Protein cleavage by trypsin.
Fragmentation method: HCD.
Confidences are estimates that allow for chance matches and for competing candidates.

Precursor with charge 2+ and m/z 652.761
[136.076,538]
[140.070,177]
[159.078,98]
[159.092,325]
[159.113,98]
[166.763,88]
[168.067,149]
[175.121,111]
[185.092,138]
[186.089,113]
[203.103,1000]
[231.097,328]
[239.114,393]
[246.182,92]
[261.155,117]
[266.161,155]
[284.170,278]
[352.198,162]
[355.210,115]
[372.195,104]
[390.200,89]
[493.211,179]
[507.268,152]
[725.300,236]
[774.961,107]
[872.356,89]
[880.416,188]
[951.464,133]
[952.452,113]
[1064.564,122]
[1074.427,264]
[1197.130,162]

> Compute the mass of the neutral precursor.
The neutral mass is 1303.507 Da, from (m/z − 1.00728) × 2.

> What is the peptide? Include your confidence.
TEDSFTMCENK 99%

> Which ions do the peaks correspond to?
203.103: a2, 231.097: b2, 1074.427: y9, 725.300: y6, 493.211: y4, 261.155: y2, 372.195: y3-H2O, 872.356: y7, 390.200: y3

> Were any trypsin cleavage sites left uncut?
Zero.